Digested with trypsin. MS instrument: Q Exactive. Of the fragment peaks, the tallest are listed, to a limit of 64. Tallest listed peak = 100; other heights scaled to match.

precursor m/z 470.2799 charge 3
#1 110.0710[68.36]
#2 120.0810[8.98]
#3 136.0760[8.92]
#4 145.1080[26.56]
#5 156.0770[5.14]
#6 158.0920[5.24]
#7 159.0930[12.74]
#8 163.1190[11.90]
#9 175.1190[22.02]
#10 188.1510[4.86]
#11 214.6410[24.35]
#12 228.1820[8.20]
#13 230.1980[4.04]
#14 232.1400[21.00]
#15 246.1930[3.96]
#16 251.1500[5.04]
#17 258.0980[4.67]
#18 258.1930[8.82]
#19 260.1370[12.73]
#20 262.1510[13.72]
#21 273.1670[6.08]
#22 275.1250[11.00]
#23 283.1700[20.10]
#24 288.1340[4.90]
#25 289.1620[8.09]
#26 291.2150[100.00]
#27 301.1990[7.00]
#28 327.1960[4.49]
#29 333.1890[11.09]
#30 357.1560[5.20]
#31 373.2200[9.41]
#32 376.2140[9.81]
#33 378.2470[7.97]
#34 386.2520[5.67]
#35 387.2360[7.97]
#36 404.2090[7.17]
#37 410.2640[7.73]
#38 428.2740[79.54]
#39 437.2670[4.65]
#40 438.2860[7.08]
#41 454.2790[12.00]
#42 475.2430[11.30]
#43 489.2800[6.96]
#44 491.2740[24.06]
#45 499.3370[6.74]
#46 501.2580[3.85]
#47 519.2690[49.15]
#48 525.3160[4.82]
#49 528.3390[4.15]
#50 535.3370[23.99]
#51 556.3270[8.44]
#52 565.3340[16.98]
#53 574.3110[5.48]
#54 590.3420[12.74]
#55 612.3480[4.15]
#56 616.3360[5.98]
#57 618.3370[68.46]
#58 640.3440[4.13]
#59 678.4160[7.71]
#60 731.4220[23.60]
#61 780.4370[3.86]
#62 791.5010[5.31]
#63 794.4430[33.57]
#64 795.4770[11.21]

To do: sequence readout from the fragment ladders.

Precursor m/z 470.2799, charge 3+, neutral mass 1407.818 Da.

Series: y; read from: C-terminus; start: water plus a proton (19.018):
y1 291.2150: +272.1972 = K(+144.10)
y2 428.2740: +137.0590 = H
y3 565.3340: +137.0600 = H
y4 678.4160: +113.0820 = L/I
y5 791.5010: +113.0850 = L/I
Remaining mass between the last y ion and MH+: 617.32 = a gap, not read here

Stepping through the b ions from the N-terminus, beginning from a proton (1.007):
b1 232.1400: +231.1327 = S with the terminal +144.10
b2 333.1890: +101.0490 = T
b3 519.2690: +186.0800 = W
b4 618.3370: +99.0680 = V
b5 731.4220: +113.0850 = L/I

The peptide assignment is (itraq4)-STWVILHHK(itraq4), for which the calculated mass is 1407.823 Da. The masses do not tell L from I, so that choice is not read from the ladders.

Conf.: near certain
Interpreted peaks:
110.07: imm H
145.11: whole tag
159.09: imm W
214.64: y2²⁺
232.14: b1
251.15: int(LH)
260.14: int(TW-CO)
275.13: int(HH)
283.17: y3²⁺
288.13: int(TW)
291.22: y1
333.19: b2
410.26: y2-H2O
428.27: y2
491.27: a3
501.26: b3-H2O
519.27: b3
565.33: y3
590.34: a4
618.34: b4
678.42: y4
731.42: b5
791.50: y5